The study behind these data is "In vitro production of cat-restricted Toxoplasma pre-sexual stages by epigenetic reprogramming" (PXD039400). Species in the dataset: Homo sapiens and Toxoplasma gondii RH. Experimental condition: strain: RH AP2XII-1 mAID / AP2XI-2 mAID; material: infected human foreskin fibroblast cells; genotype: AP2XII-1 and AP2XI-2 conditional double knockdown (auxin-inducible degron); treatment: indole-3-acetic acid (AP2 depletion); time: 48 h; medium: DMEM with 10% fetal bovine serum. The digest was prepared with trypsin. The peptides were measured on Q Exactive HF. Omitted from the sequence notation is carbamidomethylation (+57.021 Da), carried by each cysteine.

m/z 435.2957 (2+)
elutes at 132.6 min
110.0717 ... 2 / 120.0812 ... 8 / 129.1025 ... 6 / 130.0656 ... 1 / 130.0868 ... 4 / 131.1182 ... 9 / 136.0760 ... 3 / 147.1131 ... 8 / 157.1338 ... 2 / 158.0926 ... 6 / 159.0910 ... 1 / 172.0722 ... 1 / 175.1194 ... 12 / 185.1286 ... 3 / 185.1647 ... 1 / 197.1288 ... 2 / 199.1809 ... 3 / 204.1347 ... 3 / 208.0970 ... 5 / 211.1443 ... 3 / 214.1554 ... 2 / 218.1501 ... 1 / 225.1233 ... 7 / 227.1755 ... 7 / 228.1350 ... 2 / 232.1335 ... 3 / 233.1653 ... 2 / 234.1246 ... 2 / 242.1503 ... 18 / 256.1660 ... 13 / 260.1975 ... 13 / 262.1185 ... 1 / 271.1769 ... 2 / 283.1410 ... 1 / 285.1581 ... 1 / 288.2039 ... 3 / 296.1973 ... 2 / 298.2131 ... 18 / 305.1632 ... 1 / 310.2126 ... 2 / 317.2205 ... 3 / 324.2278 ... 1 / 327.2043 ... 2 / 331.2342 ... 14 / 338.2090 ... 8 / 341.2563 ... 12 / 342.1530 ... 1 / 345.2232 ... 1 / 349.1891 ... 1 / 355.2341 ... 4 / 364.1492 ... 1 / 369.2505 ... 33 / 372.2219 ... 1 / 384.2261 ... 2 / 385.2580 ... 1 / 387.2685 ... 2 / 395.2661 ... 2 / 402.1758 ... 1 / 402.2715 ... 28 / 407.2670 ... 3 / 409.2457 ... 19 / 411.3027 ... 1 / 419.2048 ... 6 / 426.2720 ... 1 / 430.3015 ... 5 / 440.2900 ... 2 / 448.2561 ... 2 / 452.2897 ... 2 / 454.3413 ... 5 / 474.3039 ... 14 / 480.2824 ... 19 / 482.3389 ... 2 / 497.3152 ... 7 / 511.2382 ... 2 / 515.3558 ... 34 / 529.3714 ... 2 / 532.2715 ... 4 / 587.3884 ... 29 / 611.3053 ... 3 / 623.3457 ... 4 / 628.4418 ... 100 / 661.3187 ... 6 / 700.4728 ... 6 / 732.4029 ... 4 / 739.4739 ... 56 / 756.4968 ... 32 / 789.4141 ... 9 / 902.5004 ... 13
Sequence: LQLLAAIK - 0.99
Calculated mass: 868.5746 Da | Matched intensity: 60% | Cleavages seen: 7 of 7 | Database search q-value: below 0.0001 | Protein: HEAT repeat-containing protein (BN1205_012790, B9PYG8) | Neutral mass: 868.577 Da | Order taken from the database: none
Identified fragments:
147.1131 y1
260.1975 y2
331.2342 y3
402.2715 y4
515.3558 y5
628.4418 y6
756.4968 y7
242.1503 b2
355.2341 b3
129.1025 y1-H2O
130.0868 y1-NH3
739.4739 y7-NH3
225.1233 b2-NH3
338.2090 b3-NH3
214.1554 a2
157.1338 LA-CO internal
185.1286 LA internal
199.1809 LL-CO internal
227.1755 LL internal
256.1660 LAA internal
298.2131 LLA internal
369.2505 LLAA internal
426.2720 QLLA internal
Probably co-isolated: NGLLSVLR, charge 2, m/z 436.27; its peaks: b2 172.0722, y1 175.1194, b3 285.1581, y2 288.2039, y4 474.3039, y5 587.3884, y6 700.4728